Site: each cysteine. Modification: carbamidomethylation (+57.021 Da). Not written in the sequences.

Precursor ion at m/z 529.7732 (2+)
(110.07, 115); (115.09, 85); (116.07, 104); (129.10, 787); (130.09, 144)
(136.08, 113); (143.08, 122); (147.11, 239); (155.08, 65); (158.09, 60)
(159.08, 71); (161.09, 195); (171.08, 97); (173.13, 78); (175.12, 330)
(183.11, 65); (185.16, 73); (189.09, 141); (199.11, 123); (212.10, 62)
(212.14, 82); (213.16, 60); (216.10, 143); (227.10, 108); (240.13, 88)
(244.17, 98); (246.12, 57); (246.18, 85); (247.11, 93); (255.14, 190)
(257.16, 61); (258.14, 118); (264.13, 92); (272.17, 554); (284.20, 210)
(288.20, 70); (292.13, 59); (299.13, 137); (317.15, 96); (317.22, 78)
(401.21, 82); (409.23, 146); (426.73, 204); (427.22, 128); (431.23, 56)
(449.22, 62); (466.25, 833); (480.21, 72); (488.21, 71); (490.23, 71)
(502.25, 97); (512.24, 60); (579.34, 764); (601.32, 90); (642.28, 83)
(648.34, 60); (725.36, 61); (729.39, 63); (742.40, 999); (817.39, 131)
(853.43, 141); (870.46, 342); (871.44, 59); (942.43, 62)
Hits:
* TSQYLGHPR	0.99
Precursor mass error: +1.3 ppm | Share of listed intensity explained: 56% | Measured neutral mass: 1057.532 Da
Labelled peaks:
175.12: y1
272.17: y2
409.23: y3
466.25: y4
579.34: y5
742.40: y6
870.46: y7
189.09: b2
317.15: b3
480.21: b4
158.09: y1-NH3
255.14: y2-NH3
449.22: y4-NH3
853.43: y7-NH3
427.22: y7-NH3²⁺
171.08: b2-H2O
299.13: b3-H2O
161.09: a2
216.10: internal SQ
264.13: internal QY-CO
292.13: internal QY
110.07: Imm-H
136.08: Imm-Y

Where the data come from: The sample analysed here came from Homo sapiens. Conditions of this sample: clinical group: histologically normal; time: adult; material: CD8+ T cells; extract: basic reversed-phase peptide fractionation; method: basic reversed-phase fractionation, LTQ Orbitrap Elite; fraction: 13. The fragments were produced by HCD.